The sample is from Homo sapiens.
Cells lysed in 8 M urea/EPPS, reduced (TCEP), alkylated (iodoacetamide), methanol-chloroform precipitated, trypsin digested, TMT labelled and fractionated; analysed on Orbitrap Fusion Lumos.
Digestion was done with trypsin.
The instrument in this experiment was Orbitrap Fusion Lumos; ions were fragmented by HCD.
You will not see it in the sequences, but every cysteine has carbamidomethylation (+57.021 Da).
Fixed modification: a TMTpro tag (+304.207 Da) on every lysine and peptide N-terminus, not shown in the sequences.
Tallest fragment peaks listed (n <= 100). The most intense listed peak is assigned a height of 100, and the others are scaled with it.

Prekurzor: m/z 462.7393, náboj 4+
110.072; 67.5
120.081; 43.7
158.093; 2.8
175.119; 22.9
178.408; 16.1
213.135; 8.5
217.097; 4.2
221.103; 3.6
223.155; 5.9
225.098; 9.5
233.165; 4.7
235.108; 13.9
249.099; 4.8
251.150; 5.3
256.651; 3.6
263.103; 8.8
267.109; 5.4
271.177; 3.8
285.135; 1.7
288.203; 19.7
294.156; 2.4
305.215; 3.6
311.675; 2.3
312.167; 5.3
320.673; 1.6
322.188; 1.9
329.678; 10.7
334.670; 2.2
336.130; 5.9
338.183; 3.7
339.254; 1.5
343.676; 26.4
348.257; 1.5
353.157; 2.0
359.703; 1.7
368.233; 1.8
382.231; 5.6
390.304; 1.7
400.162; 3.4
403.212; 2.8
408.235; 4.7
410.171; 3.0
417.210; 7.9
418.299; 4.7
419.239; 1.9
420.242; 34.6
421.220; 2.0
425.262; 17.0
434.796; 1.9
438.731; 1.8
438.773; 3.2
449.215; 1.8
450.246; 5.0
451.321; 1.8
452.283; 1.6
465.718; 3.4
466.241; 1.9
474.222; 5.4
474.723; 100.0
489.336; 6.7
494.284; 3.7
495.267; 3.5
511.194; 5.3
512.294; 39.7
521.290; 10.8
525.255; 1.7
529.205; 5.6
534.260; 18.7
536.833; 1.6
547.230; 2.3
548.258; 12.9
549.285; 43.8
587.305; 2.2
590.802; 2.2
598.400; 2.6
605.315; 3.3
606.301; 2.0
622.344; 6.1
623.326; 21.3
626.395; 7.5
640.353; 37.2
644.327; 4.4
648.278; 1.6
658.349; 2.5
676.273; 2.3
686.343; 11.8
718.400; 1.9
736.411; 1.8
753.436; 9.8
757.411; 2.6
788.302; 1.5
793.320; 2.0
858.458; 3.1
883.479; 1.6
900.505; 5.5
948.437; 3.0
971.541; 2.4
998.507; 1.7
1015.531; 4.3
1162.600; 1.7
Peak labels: [(175.119, "y(1) +R"), (288.203, "y(2) +I"), (425.262, "y(3) +H"), (213.135, "y(3)++"), (512.294, "y(4) +S"), (256.651, "y(4)++"), (640.353, "y(5) +Q"), (753.436, "y(6) +I"), (900.505, "y(7) +F"), (1015.531, "y(8) +D"), (1162.600, "y(9) +F"), (420.242, "b(1) +D"), (549.285, "b(2) +E"), (686.343, "b(3) +H"), (343.676, "b(3)++"), (417.210, "b(4)++ +F"), (948.437, "b(5) +D"), (474.723, "b(5)++"), (548.258, "b(6)++ +F"), (158.093, "y(1)-NH3"), (271.177, "y(2)-NH3"), (408.235, "y(3)-NH3"), (494.284, "y(4)-H2O"), (495.267, "y(4)-NH3"), (622.344, "y(5)-H2O"), (623.326, "y(5)-NH3"), (311.675, "y(5)-H2O++"), (312.167, "y(5)-NH3++"), (736.411, "y(6)-NH3"), (883.479, "y(7)-NH3"), (998.507, "y(8)-NH3"), (334.670, "b(3)-H2O++"), (465.718, "b(5)-H2O++"), (521.290, "a(2)"), (658.349, "a(3)"), (223.155, "internal HI-CO"), (225.098, "internal SH"), (235.108, "internal FD-CO"), (249.099, "internal EH-H2O"), (251.150, "internal HI"), (263.103, "internal FD"), (267.109, "internal EH"), (285.135, "internal HF"), (338.183, "internal SHI"), (353.157, "internal QSH"), (400.162, "internal HFD"), (410.171, "internal FDF"), (466.241, "internal IQSH"), (529.205, "internal EHFD"), (547.230, "internal HFDF"), (110.072, "immonium H"), (120.081, "immonium F"), (305.215, "cleaved tag")]
Peptide call: DEHFDFIQSHIR [99%]
PTMs: only the fixed ones
Formula: C77[13C]7H123N21[15N]2O24
Monoisotopic mass: 1846.9287 Da
Intensity explained: 80%
Backbone bonds with an ion: 11 of 11
Order not shown by the fragments: none